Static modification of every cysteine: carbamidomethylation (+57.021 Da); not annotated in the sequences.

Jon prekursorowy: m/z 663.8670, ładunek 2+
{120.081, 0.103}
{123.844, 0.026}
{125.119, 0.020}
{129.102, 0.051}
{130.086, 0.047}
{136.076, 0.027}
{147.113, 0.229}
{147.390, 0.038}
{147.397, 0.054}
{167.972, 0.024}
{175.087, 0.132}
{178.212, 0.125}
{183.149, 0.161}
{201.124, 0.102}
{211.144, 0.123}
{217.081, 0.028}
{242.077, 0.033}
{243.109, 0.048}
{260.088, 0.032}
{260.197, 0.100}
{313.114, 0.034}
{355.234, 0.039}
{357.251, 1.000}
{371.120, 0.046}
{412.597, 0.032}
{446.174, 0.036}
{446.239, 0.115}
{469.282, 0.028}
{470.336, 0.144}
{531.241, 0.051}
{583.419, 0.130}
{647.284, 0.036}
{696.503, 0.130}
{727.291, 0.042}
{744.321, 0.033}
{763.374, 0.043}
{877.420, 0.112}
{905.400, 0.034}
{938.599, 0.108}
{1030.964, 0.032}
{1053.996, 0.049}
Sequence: GDSENQILIPIK
Probability correct: 99%
Chemical formula: C58H99N15O20 | Calculated mass: 1325.7191 Da | Error: +0.3 ppm | Intensity explained: 67% | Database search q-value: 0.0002 | Observed mass: 1325.719 Da | Order not fixed by the main ion series: G1-S3, N5-Q6
Peak assignments:
y1 147.113
y2 260.197
y3 357.251
y4 470.336
y5 583.419
y6 696.503
y8 938.599
b3 260.088
b7 744.321
y1-H2O 129.102
y1-NH3 130.086
b3-H2O 242.077
b4-H2O 371.120
b7-NH3 727.291
internal IP-CO 183.149
internal IP 211.144
internal SE 217.081
internal NQ 243.109
internal QIL 355.234

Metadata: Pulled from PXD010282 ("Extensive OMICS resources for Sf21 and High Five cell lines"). The study's record names Spodoptera frugiperda and Trichoplusia ni. Sample details: strain: High Five; material: cells; extract: tryptic peptides, high pH reversed-phase prefractionated; method: MaxQuant Andromeda peak list, HCD FTMS. The proteins were cleaved with trypsin. Fragment m/z values are singly charged equivalents where a charge could be assigned, and as recorded otherwise.